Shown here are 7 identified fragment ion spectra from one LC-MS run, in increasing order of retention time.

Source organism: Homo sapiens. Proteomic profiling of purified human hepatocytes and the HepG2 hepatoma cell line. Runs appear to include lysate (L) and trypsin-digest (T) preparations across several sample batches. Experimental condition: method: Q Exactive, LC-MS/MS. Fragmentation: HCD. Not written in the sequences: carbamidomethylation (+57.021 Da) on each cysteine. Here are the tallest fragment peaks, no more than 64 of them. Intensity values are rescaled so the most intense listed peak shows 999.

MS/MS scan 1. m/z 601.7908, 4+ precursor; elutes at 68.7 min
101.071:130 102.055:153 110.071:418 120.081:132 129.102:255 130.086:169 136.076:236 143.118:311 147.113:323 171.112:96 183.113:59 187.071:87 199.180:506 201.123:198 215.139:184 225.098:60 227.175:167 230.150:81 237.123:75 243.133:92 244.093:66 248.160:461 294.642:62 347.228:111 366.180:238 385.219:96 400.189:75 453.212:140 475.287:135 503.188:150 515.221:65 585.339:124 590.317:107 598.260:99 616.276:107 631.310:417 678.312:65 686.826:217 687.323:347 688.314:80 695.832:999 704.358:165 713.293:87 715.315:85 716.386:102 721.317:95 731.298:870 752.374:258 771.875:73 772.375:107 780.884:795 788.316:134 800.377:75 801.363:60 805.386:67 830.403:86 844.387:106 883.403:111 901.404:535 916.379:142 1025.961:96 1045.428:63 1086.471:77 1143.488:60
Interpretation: DLHSYDLGIENRDATNDQVTK (prob. 99%)
Chemical formula: C100H158N30O39
Matched intensity: 79%
From protein: Isocitrate dehydrogenase [NADP] cytoplasmic (IDH1, O75874)
Observed mass: 2403.134 Da
Peak annotations: 695.832 = y12^2+ | 731.298 = b6 | 780.884 = y14^2+ | 901.404 = b8 | 248.160 = y2 | 110.071 = imm(H) | 631.310 = y11^2+ | 687.323 = y6-NH3 | 147.113 = y1 | 143.118 = internal LG-CO | 752.374 = y13^2+ | 129.102 = y1-H2O | 366.180 = b3 | 136.076 = imm(Y) | 686.826 = y12-H2O^2+ | 201.123 = a2 | 215.139 = internal IE-CO | 130.086 = y1-NH3 | 704.358 = y6 | 102.055 = imm(E) | 503.188 = internal HSYD | 453.212 = b4 | 475.287 = y4 | 101.071 = imm(Q) | 347.228 = y3 | 883.403 = b8-H2O | 616.276 = b5 | 772.375 = y14-NH3^2+ | 590.317 = y5 | 844.387 = b7 | 598.260 = b5-H2O | 171.112 = internal LG | 243.133 = internal IE | 187.071 = internal DA | 713.293 = b6-H2O | 230.150 = y2-H2O | 800.377 = b14^2+ | 771.875 = y14-H2O^2+ | 244.093 = internal EN | 515.221 = internal ENRD | 225.098 = internal HS

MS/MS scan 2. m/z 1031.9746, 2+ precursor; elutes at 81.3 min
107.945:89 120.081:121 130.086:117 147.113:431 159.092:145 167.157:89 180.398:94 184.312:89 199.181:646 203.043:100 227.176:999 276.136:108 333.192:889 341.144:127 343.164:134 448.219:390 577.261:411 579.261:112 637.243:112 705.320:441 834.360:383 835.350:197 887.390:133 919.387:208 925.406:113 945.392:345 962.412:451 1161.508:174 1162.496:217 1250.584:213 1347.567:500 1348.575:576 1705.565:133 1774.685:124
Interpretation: LILDNM(+15.99)GEQAQEQEDWK (prob. 99%)
Chemical formula: C87H135N23O33S
Matched intensity: 73%
From protein: Transmembrane emp24 domain-containing protein 5 (TMED5, Q9Y3A6)
Observed mass: 2061.935 Da
Peak annotations: 227.176 = b2 | 333.192 = y2 | 199.181 = a2 | 1348.575 = y11 M+1 | 1347.567 = y11 | 962.412 = y7 | 705.320 = y5 | 147.113 = y1 | 577.261 = y4 | 448.219 = y3 | 834.360 = y6 | 945.392 = y7-NH3 | 1161.508 = y9 | 159.092 = imm(W) | 130.086 = y1-NH3

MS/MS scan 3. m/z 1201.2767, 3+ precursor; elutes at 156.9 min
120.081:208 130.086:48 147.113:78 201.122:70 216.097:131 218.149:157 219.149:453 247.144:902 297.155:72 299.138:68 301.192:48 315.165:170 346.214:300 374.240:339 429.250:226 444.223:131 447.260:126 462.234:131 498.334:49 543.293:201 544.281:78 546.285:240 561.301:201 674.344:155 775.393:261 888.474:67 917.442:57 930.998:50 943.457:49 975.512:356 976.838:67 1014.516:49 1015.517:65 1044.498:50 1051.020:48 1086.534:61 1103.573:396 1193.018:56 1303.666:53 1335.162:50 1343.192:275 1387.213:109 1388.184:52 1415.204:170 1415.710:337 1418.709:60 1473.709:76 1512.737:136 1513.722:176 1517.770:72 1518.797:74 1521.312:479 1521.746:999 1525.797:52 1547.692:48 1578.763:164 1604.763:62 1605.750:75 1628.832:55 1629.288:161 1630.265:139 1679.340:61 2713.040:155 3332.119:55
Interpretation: VFVTNPDGSPAYRVPVAVQGEDTVQSLTQGDGVAK (prob. 99%)
Chemical formula: C157H249N43O54
Matched intensity: 64%
From protein: Complement C3 (C3, P01024)
Observed mass: 3600.808 Da
Peak annotations: 247.144 = b2 | 219.149 = a2 | 1103.573 = y11 | 975.512 = y10 | 374.240 = y4 | 1415.710 = y28^2+ M+1 | 346.214 = b3 | 1343.192 = y26^2+ | 775.393 = y8 | 546.285 = y6 | 429.250 = b4-H2O | 120.081 = imm(F) | 543.293 = b5-H2O | 561.301 = b5 | 1415.204 = y28^2+ | 315.165 = internal VTN | 218.149 = y2 | 674.344 = y7 | 1512.737 = y30-NH3^2+ | 462.234 = internal FVTN | 216.097 = internal TN | 447.260 = b4 | 544.281 = b5-NH3 | 147.113 = y1 | 297.155 = internal VTN-H2O | 201.122 = y2-NH3 | 888.474 = y9 | 1604.763 = y16 | 1086.534 = y11-NH3 | 1418.709 = y14 | 917.442 = b9 | 1303.666 = y13 | 943.457 = y19-NH3^2+ | 130.086 = y1-NH3

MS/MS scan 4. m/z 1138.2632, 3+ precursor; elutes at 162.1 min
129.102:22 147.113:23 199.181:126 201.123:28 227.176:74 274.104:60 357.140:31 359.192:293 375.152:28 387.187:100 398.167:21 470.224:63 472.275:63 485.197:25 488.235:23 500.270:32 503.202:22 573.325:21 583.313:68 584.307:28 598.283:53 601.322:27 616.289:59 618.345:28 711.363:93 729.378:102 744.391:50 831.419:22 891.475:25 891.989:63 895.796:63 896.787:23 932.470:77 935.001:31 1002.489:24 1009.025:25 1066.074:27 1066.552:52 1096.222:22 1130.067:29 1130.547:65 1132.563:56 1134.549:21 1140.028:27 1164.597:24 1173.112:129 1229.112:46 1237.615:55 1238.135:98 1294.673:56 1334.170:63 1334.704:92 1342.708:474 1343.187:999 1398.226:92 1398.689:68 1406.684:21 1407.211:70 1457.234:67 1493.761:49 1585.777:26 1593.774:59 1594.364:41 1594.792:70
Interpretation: ILSDATQPLESQNFSPVVRDAVITSNGTLPDK (prob. 90%)
Chemical formula: C148H242N40O52
Matched intensity: 50%
From protein: Alpha-aminoadipic semialdehyde synthase, mitochondrial (AASS, Q9UDR5)
Observed mass: 3411.768 Da
Peak annotations: 1342.708 = y25^2+ | 359.192 = y3 | 1173.112 = y22^2+ | 199.181 = a2 | 729.378 = b7 | 387.187 = internal LSDA | 711.363 = b7-H2O | 1398.226 = y26-NH3^2+ | 932.470 = y9 | 227.176 = b2 | 583.313 = b6-H2O | 1457.234 = y27^2+ | 1334.170 = y25-NH3^2+ | 472.275 = y4 | 274.104 = internal SDA | 1593.774 = y30^2+ | 1132.563 = precursor-NH3^3+ | 1237.615 = y23^2+ | 744.391 = y7 | 1229.112 = y23-NH3^2+ | 500.270 = b5 | 935.001 = y18^2+ | 375.152 = internal SDAT | 201.123 = internal LS | 601.322 = b6 | 891.475 = y17^2+ | 1164.597 = y22-NH3^2+ | 147.113 = y1 | 129.102 = y1-H2O | 831.419 = y8 | 573.325 = y5

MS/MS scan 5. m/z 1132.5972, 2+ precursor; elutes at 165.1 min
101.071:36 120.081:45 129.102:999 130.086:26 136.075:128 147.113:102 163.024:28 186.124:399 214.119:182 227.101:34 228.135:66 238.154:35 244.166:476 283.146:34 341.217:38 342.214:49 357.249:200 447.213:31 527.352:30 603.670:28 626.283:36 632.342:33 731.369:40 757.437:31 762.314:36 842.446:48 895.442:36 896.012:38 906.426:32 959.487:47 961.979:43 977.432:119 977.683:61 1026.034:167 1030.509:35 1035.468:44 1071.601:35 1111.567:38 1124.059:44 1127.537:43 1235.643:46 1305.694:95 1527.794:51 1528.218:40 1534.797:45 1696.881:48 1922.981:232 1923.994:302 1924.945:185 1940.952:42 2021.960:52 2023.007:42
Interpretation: NVKPEYLDAYNSLTEAVLPK (prob. 99%)
Chemical formula: C103H162N24O33
Matched intensity: 73%
From protein: Protein NipSnap homolog 1 (NIPSNAP1, Q9BPW8)
Observed mass: 2263.180 Da
Peak annotations: 129.102 = y1-H2O | 244.166 = y2 | 186.124 = a2 | 1923.994 = y17 M+1 | 1922.981 = y17 | 357.249 = y3 | 214.119 = b2 | 1026.034 = y18^2+ | 136.075 = imm(Y) | 147.113 = y1 | 1305.694 = y12 | 342.214 = b3 | 1696.881 = y15 | 959.487 = b8 | 1124.059 = precursor-NH3^2+ | 961.979 = y17^2+ | 731.369 = b6 | 1071.601 = y10 | 1030.509 = b9 | 227.101 = internal PE | 757.437 = y7 | 527.352 = y5 | 130.086 = y1-NH3

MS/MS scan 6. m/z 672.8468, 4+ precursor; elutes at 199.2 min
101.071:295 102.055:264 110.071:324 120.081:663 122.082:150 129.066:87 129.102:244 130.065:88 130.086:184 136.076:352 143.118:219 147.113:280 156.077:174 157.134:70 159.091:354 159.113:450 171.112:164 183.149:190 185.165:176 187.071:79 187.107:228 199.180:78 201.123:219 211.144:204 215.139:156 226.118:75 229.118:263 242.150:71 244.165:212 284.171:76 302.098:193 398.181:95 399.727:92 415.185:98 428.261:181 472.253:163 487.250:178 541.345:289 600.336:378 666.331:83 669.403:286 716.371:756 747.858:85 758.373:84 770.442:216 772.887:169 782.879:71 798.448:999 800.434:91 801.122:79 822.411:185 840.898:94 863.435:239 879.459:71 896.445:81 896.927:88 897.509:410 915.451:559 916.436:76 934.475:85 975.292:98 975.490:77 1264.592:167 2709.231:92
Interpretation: SRAILQEVLDADLSNEAFPFSTHK (prob. 99%)
Chemical formula: C119H186N32O39
Matched intensity: 47%
From protein: Sarcosine dehydrogenase, mitochondrial (SARDH, Q9UL12)
Observed mass: 2687.358 Da
Peak annotations: 798.448 = b7 | 716.371 = y6 | 120.081 = imm(F) | 897.509 = b8 | 110.071 = imm(H) | 101.071 = imm(Q) | 541.345 = b5 | 669.403 = b6 | 147.113 = y1 | 102.055 = imm(E) | 129.102 = y1-H2O | 863.435 = y7 | 302.098 = internal DAD | 130.086 = y1-NH3 | 428.261 = b4 | 1264.592 = y11 | 472.253 = y4 | 415.185 = internal LDAD | 399.727 = b7^2+ | 934.475 = y8 | 284.171 = y2

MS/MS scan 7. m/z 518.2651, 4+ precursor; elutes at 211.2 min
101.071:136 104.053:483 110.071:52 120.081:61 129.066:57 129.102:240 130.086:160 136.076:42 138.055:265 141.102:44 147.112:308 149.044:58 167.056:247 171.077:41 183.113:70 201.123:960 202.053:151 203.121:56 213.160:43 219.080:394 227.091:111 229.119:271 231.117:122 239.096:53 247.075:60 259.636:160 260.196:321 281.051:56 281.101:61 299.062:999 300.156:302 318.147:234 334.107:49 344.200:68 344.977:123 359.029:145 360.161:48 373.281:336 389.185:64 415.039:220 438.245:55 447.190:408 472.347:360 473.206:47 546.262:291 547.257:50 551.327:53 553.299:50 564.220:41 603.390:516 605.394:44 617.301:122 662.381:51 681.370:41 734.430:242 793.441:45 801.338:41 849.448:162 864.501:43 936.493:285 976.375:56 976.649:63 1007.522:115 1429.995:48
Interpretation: (+43.01)-GAYAKDLAMVASDMMVLLK (prob. 98%)
Chemical formula: C90H152N22O27S3
Matched intensity: 37%
From protein: Retinoid-inducible serine carboxypeptidase (SCPEP1, Q9HB40)
Observed mass: 2069.031 Da
Peak annotations: 603.390 = y5 | 104.053 = imm(M) | 472.347 = y4 | 373.281 = y3 | 260.196 = y2 | 147.112 = y1 | 300.156 = internal DLA | 936.493 = y8 | 734.430 = y6 | 129.102 = y1-H2O | 849.448 = y7 | 130.086 = y1-NH3 | 1007.522 = y9 | 344.200 = internal MVL | 389.185 = internal MVAS | 334.107 = internal SDM | 136.076 = imm(Y)